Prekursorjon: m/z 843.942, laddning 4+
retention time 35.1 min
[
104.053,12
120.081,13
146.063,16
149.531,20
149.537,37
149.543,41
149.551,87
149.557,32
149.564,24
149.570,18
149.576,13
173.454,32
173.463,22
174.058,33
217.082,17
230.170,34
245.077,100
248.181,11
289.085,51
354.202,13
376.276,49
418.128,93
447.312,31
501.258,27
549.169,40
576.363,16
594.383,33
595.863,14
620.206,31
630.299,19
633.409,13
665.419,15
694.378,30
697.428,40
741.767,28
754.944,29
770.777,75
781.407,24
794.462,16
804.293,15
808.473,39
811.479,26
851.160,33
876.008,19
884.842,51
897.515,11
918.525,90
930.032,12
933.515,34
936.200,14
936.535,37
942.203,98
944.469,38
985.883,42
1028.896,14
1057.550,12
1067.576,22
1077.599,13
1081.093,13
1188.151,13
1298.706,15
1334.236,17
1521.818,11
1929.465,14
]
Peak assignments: 104.053: imm. M; 120.081: imm. F; 146.063: a1; 174.058: b1; 217.082: int. DE-CO; 230.170: intact tag; 245.077: int. DE; 289.085: b2; 376.276: y1; 418.128: b3; 447.312: y2; 549.169: b4; 576.363: y6^2; 594.383: y3; 620.206: b5; 665.419: y4; 697.428: y8^2; 741.767: y13^3; 754.944: y9^2; 770.777: y14^3; 794.462: y5; 804.293: b7-H2O; 808.473: y15^3; 811.479: y10^2; 851.160: y16^3; 876.008: y11^2; 884.842: y17^3; 918.525: y18^3; 933.515: y12^2; 942.203: y19^3; 985.883: y20^3; 1028.896: y21^3
Call: (+42.01)-MDEMATTQISK(+229.16)DELDELK(+229.16)EAFAK(+229.16) (confident, 99%)
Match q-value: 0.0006 | Residues the ladder does not order: E16-L17

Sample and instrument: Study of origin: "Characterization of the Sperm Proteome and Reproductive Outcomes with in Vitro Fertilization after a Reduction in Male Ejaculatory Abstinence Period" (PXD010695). Sampled organism(s): Homo sapiens. Experimental condition: material: sperm from semen; clinical group: normal. Proteolysis was carried out with trypsin. Spectra were recorded on Orbitrap Fusion using HCD fragmentation.